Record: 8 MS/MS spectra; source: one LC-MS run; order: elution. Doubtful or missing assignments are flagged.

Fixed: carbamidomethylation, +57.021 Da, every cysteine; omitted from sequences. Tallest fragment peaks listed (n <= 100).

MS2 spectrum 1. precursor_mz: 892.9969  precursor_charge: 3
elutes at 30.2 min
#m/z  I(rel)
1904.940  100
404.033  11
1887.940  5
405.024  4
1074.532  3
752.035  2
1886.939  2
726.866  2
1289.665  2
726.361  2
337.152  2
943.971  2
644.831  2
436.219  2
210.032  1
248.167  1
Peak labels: no assignments
Suggested sequence: no peptide assigned

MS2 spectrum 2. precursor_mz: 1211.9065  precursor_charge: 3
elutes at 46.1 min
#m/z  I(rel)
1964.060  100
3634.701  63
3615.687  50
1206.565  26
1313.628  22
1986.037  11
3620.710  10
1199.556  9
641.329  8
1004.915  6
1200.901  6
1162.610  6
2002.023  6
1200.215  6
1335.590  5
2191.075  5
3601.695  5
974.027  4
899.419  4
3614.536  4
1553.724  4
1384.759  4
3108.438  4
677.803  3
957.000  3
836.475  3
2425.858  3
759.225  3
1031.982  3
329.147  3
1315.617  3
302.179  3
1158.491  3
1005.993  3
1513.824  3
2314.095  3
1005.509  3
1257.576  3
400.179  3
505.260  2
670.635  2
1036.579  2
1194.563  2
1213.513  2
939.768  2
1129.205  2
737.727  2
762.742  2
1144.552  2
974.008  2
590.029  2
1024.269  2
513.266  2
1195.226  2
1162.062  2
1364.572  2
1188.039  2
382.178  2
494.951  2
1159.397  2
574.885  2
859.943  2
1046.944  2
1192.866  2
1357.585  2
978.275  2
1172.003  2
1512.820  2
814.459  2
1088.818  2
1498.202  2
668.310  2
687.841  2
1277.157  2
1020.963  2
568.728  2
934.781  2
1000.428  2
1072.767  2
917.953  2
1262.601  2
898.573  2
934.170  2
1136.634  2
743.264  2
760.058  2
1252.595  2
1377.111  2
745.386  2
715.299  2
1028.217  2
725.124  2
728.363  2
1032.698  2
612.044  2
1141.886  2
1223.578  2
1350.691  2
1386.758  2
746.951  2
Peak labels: no assignments
Suggested sequence: none found

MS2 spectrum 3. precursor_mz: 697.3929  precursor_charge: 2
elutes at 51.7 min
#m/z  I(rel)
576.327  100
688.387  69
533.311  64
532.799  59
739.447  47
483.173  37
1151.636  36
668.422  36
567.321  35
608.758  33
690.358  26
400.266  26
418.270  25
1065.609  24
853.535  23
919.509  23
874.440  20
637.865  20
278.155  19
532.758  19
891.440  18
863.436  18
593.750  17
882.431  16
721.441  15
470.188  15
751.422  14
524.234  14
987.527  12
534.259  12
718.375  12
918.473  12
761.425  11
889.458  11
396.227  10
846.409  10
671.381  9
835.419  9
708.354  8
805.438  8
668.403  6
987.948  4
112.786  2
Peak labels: y4 418.270, b5-H2O 524.234, y10²⁺ 532.799, y11-H2O²⁺ 567.321, y11²⁺ 576.327, y6 668.403, parent-H2O²⁺ 688.387, b7-H2O 708.354, y7-H2O 721.441, y7 739.447, b8 863.436, y11 1151.636
Suggested sequence: ELSPDIAHLASLK (medium, 65%); or something unlisted (very low, 35%)

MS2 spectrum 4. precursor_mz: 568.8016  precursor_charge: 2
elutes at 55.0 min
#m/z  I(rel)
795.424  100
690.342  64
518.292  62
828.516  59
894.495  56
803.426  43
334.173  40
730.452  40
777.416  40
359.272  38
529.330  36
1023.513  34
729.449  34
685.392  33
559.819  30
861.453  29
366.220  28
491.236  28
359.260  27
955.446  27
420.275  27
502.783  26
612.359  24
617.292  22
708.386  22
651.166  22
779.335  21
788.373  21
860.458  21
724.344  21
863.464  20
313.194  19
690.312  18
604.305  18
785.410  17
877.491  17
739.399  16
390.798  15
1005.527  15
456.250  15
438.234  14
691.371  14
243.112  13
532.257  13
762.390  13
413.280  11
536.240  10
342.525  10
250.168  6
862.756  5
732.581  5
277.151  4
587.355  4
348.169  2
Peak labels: b2 277.151, b3 334.173, y4-H2O 438.234, y4 456.250, y6 690.342, y7-H2O 785.410, y7 803.426, y8 860.458, y9 1023.513
Suggested sequence: IYGISFPDPK (medium, 75%); or something unlisted (very low, 25%)

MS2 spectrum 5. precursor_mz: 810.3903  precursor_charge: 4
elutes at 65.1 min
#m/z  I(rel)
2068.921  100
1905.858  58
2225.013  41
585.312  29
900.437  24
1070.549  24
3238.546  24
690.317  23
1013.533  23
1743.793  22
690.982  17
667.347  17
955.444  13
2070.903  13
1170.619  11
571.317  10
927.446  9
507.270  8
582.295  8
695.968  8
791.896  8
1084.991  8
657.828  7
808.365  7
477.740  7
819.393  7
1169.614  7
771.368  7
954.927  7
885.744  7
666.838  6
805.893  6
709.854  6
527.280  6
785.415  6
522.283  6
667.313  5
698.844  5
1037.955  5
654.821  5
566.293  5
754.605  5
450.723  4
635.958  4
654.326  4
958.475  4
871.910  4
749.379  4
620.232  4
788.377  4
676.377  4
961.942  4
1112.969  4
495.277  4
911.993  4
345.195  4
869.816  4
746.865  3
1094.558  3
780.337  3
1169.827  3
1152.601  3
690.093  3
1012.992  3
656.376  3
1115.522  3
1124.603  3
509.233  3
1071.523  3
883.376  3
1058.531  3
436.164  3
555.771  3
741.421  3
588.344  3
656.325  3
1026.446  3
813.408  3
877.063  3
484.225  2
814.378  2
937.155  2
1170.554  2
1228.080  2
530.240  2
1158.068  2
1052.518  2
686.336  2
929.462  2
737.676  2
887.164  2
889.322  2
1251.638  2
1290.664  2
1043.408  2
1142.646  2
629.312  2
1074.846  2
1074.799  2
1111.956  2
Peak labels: no assignments
Suggested sequence: unassigned

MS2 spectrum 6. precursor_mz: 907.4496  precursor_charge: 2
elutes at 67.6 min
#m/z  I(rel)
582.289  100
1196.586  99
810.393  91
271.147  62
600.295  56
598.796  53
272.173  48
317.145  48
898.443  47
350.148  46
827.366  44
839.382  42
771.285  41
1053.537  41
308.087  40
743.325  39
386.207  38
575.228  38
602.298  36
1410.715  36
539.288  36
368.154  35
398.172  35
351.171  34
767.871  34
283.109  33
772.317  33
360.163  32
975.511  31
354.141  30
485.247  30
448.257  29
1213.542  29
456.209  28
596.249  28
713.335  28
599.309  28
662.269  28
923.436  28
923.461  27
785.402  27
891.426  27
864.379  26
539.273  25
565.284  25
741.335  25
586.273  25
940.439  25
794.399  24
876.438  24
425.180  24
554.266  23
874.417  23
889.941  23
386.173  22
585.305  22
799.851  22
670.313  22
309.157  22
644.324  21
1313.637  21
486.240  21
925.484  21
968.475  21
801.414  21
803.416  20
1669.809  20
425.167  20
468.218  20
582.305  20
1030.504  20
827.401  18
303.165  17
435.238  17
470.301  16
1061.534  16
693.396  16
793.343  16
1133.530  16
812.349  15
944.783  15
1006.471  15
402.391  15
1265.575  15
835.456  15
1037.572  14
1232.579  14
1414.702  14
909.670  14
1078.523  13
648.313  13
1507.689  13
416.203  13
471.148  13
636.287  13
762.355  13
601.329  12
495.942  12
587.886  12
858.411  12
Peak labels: no assignments
Suggested sequence: no reliable match

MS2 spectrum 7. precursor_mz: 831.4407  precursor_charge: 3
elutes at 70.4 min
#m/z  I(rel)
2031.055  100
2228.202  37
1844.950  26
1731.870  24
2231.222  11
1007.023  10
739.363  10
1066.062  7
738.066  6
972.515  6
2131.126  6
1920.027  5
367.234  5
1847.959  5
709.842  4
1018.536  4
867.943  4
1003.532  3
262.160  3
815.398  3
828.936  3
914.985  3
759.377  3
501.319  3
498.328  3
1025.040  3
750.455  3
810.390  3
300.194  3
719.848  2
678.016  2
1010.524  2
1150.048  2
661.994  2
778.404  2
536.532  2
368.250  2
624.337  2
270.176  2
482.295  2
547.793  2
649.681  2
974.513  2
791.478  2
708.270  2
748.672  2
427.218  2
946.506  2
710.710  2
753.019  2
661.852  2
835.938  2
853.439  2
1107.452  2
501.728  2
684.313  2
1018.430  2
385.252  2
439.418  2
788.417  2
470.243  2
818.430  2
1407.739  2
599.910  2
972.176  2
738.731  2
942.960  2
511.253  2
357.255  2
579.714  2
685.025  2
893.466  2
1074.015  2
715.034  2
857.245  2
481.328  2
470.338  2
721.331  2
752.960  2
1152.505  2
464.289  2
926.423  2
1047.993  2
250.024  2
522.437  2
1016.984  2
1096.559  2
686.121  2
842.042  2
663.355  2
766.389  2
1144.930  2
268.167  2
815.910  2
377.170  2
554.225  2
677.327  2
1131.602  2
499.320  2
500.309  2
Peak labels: no assignments
Suggested sequence: unassigned

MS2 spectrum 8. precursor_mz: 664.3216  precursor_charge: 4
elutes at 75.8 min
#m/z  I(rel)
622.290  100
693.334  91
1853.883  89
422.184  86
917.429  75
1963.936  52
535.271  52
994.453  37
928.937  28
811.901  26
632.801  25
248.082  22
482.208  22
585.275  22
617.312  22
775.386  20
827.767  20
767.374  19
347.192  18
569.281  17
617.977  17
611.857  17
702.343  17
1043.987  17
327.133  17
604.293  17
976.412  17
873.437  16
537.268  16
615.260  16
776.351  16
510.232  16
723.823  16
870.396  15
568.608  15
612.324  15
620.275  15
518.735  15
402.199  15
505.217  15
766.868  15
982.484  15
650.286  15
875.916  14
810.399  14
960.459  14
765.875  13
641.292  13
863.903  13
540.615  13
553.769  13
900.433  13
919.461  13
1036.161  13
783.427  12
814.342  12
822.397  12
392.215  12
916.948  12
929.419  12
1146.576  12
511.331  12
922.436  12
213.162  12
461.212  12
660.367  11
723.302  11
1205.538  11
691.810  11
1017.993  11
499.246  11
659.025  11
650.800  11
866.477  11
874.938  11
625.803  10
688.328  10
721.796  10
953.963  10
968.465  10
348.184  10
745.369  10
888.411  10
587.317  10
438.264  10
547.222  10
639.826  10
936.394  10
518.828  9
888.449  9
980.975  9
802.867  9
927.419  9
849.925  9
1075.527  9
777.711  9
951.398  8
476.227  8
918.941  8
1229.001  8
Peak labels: y7-H2O²⁺ 402.199, y3 422.184, y4 535.271, y10²⁺ 553.769, y5-H2O 604.293, y5 622.290, parent-H3PO4⁴⁺ 639.826, y6 693.334, y9-NH3 976.412, y18-NH3 1963.936
Suggested sequence: DVVMTQT(ph)PLSLPVSLGDQASISCR (low, 45%); or DVVMT(ph)QTPLSLPVSLGDQASISCR (very low, 10%); or something unlisted (low, 45%)
The site of the modification is ambiguous.

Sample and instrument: Protein cleavage by trypsin. Mass spectrometer used: Q Exactive.